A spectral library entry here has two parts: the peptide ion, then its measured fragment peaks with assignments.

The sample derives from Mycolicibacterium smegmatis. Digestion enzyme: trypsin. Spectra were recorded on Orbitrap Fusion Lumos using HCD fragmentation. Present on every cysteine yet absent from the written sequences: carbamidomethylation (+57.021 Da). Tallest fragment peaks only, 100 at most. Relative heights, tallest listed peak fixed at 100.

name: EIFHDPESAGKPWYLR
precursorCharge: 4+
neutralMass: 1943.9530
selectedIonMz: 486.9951
peakList:
- {MZ: 159.076, rel: 2, ann: "int. SA"}
- {MZ: 175.118, rel: 6, ann: "y1"}
- {MZ: 186.122, rel: 29, ann: "int. GK"}
- {MZ: 197.127, rel: 28}
- {MZ: 215.138, rel: 9, ann: "a2"}
- {MZ: 227.102, rel: 4, ann: "int. PE"}
- {MZ: 253.092, rel: 11, ann: "int. HD"}
- {MZ: 268.107, rel: 4}
- {MZ: 285.133, rel: 11, ann: "int. FH"}
- {MZ: 288.202, rel: 4, ann: "y2"}
- {MZ: 312.641, rel: 4, ann: "b5-18^2"}
- {MZ: 367.701, rel: 16, ann: "y5^2"}
- {MZ: 382.149, rel: 2}
- {MZ: 400.159, rel: 15, ann: "int. FHD"}
- {MZ: 451.264, rel: 9, ann: "y3"}
- {MZ: 460.260, rel: 9, ann: "y7^2"}
- {MZ: 495.777, rel: 10, ann: "y8^2"}
- {MZ: 509.248, rel: 5, ann: "b4-18"}
- {MZ: 539.293, rel: 27, ann: "y9^2"}
- {MZ: 585.803, rel: 5}
- {MZ: 594.808, rel: 7, ann: "y10-18^2"}
- {MZ: 603.814, rel: 4, ann: "y10^2"}
- {MZ: 624.274, rel: 59, ann: "b5-18"}
- {MZ: 634.329, rel: 6}
- {MZ: 637.342, rel: 9, ann: "y4"}
- {MZ: 652.339, rel: 8, ann: "y11^2"}
- {MZ: 709.852, rel: 4, ann: "y12^2"}
- {MZ: 721.326, rel: 12, ann: "b6-18"}
- {MZ: 734.395, rel: 100, ann: "y5"}
- {MZ: 850.373, rel: 5, ann: "b7-18"}
- {MZ: 919.510, rel: 6, ann: "y7"}
- {MZ: 1077.576, rel: 2, ann: "y9"}
- {MZ: 1563.555, rel: 2}
Confidence in the match: 99%

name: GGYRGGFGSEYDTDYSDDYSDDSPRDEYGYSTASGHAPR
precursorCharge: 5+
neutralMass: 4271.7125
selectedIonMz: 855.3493
peakList:
- {MZ: 189.068, rel: 11}
- {MZ: 199.070, rel: 12, ann: "int. SE-18"}
- {MZ: 205.896, rel: 12}
- {MZ: 212.090, rel: 13}
- {MZ: 217.081, rel: 19, ann: "int. SE"}
- {MZ: 251.101, rel: 44, ann: "int. YS"}
- {MZ: 272.172, rel: 16, ann: "y2"}
- {MZ: 279.096, rel: 24, ann: "int. YD"}
- {MZ: 318.091, rel: 24, ann: "int. SDD"}
- {MZ: 377.176, rel: 15}
- {MZ: 387.740, rel: 16}
- {MZ: 388.464, rel: 13}
- {MZ: 409.159, rel: 12}
- {MZ: 431.766, rel: 15}
- {MZ: 481.154, rel: 16, ann: "int. DYSD"}
- {MZ: 537.286, rel: 24, ann: "y5"}
- {MZ: 623.759, rel: 18, ann: "b12^2"}
- {MZ: 624.260, rel: 22, ann: "b12^2 M+1"}
- {MZ: 624.321, rel: 44, ann: "y6"}
- {MZ: 674.276, rel: 17, ann: "b13^2"}
- {MZ: 695.357, rel: 19, ann: "y7"}
- {MZ: 723.293, rel: 17}
- {MZ: 731.795, rel: 26, ann: "b14^2"}
- {MZ: 732.285, rel: 16}
- {MZ: 752.342, rel: 34, ann: "b8"}
- {MZ: 778.333, rel: 27}
- {MZ: 796.401, rel: 30, ann: "y8"}
- {MZ: 839.374, rel: 34, ann: "b9"}
- {MZ: 883.437, rel: 36, ann: "y9"}
- {MZ: 883.693, rel: 100}
- {MZ: 925.920, rel: 68, ann: "y17^2"}
- {MZ: 938.049, rel: 52}
- {MZ: 968.416, rel: 99, ann: "b10"}
- {MZ: 983.432, rel: 28, ann: "y18^2"}
- {MZ: 1040.942, rel: 30, ann: "y19^2"}
- {MZ: 1075.946, rel: 21, ann: "y20-17^2"}
- {MZ: 1084.460, rel: 67, ann: "y20^2"}
- {MZ: 1131.482, rel: 18, ann: "b11"}
- {MZ: 1165.993, rel: 32, ann: "y21^2"}
- {MZ: 1168.293, rel: 17}
- {MZ: 1223.506, rel: 18, ann: "y22^2"}
- {MZ: 1246.505, rel: 23, ann: "b12"}
- {MZ: 1247.530, rel: 24}
- {MZ: 1281.025, rel: 27, ann: "y23^2"}
- {MZ: 1324.542, rel: 21, ann: "y24^2"}
- {MZ: 1325.036, rel: 46, ann: "y24^2 M+1"}
- {MZ: 1463.573, rel: 21, ann: "y26^2"}
Confidence in the match: 99%

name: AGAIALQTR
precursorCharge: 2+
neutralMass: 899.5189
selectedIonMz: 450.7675
peakList:
- {MZ: 110.071, rel: 15}
- {MZ: 129.102, rel: 100}
- {MZ: 136.075, rel: 61}
- {MZ: 147.112, rel: 22}
- {MZ: 200.102, rel: 27, ann: "b3"}
- {MZ: 226.117, rel: 9}
- {MZ: 247.143, rel: 7}
- {MZ: 262.138, rel: 41}
- {MZ: 285.191, rel: 12, ann: "a4"}
- {MZ: 308.088, rel: 19}
- {MZ: 313.186, rel: 6, ann: "b4"}
- {MZ: 336.190, rel: 14}
- {MZ: 360.149, rel: 7}
- {MZ: 368.662, rel: 10}
- {MZ: 377.165, rel: 7}
- {MZ: 404.223, rel: 10, ann: "y3"}
- {MZ: 493.194, rel: 7}
- {MZ: 517.307, rel: 33, ann: "y4"}
- {MZ: 588.343, rel: 69, ann: "y5"}
- {MZ: 589.206, rel: 3}
- {MZ: 590.207, rel: 6}
- {MZ: 607.217, rel: 24}
- {MZ: 608.220, rel: 43}
- {MZ: 620.234, rel: 2}
- {MZ: 637.242, rel: 3}
- {MZ: 638.246, rel: 6}
- {MZ: 701.427, rel: 13, ann: "y6"}
- {MZ: 701.873, rel: 2}
- {MZ: 735.312, rel: 4}
- {MZ: 736.314, rel: 16}
- {MZ: 772.466, rel: 3, ann: "y7"}
- {MZ: 829.484, rel: 3, ann: "y8"}
Confidence in the match: 99%